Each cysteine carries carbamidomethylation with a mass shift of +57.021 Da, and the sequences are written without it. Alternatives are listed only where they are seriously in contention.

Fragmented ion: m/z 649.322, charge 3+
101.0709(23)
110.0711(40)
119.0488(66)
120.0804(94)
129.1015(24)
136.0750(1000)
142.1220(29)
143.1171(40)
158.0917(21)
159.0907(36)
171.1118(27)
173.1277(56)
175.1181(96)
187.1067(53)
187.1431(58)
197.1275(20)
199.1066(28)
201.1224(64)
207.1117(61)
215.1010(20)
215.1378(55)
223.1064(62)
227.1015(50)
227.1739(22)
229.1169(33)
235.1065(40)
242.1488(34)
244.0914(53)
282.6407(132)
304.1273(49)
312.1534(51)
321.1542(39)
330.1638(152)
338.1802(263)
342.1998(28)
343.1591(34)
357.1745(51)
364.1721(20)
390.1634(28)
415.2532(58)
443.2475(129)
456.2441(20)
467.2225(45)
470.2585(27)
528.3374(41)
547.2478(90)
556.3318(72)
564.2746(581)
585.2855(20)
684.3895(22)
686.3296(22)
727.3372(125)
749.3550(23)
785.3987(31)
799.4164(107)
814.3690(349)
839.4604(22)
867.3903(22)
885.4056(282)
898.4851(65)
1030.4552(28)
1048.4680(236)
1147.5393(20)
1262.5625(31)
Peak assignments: imm(Q) (101.0709) | imm(Y) (136.0750) | y1-NH3 (158.0917) | y1 (175.1181) | int. DV-CO (187.1067) | a2 (187.1431) | b2-H2O (197.1275) | int. PE-CO (199.1066) | int. DL-CO (201.1224) | int. YA-CO (207.1117) | int. DV (215.1010) | b2 (215.1378) | int. PE (227.1015) | int. LL (227.1739) | int. DL (229.1169) | int. YA (235.1065) | int. LQ (242.1488) | int. QD (244.0914) | y4^2+ (282.6407) | b3-H2O (312.1534) | y2-NH3 (321.1542) | b3 (330.1638) | y2 (338.1802) | int. DLL (342.1998) | int. QDV (343.1591) | int. LQD (357.1745) | y5^2+ (364.1721) | int. YPE (390.1634) | a4 (415.2532) | b4 (443.2475) | int. LQDV (456.2441) | y3 (467.2225) | int. DLLQ (470.2585) | a5 (528.3374) | y4-NH3 (547.2478) | b5 (556.3318) | y4 (564.2746) | b6 (684.3895) | y5 (727.3372) | b7 (799.4164) | y6 (814.3690) | y7-H2O (867.3903) | y7 (885.4056) | b8 (898.4851) | y8-H2O (1030.4552) | y8 (1048.4680) | y9 (1147.5393) | y10 (1262.5625)
What it could be:
1. LTDLLQDVYASYPEYR | almost certain, 99%
Mods: none
Molecular formula: C89H132N20O29
Share of listed intensity explained: 88%
Backbone bonds with an ion: 14 of 15
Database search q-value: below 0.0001
Measured neutral mass: 1944.944 Da

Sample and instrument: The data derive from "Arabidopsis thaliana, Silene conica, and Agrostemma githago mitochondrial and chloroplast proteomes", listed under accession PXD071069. The study asks how loss of mitochondrial tRNA and ribosomal protein genes has reshaped the mitochondrial translation machinery, by comparing proteomes of purified mitochondria, purified chloroplasts and total leaf tissue across flowering plants with different mitochondrial gene content. Two biological replicates were taken per species and sample type. This subset holds the Arabidopsis thaliana purified chloroplast replicates. Experimental condition: organism: Arabidopsis thaliana; strain: Col-0; material: purified chloroplasts from rosette leaves; time: about 9 weeks after sowing; medium: potting mix, short day (10 h light); extract: PreOmics iST lysis, S-trap tryptic digest. Protease for the digest: trypsin. The spectra come from Q Exactive HF, and fragmentation was by HCD.